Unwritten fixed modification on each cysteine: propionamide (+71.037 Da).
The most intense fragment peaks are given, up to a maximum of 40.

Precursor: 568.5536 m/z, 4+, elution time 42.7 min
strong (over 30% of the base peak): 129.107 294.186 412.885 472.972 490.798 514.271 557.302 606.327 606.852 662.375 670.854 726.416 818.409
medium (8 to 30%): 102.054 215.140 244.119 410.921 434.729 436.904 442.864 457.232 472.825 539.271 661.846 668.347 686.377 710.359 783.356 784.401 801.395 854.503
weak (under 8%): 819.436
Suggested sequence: ELKGFENIEEDIKLVGYFK
How sure: good, 90%
PTMs: none
Share of listed intensity explained: 48%
Bond coverage: 7 of 18
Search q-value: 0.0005
From protein: Calsequestrin (casq1a, A0A8C4I898)
Taxon: Dicentrarchus labrax
Measured neutral mass: 2270.185 Da
Order not shown by the fragments: E1-N7, E10-I12, L14-V15, G16-Y17, F18-K19
Assignments: 294.186 y2, 514.271 y4, 726.416 y6, 854.503 y7, 606.327 y10²⁺, 670.854 y11²⁺, 818.409 b7, 661.846 y11-H2O²⁺, 557.302 b5-H2O, 102.054 a1, 215.140 a2

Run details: Sample origin: Dicentrarchus labrax. Conditions of this sample: run type: pooled QC. Peptides were produced with trypsin as the protease. Instrument: TripleTOF 5600.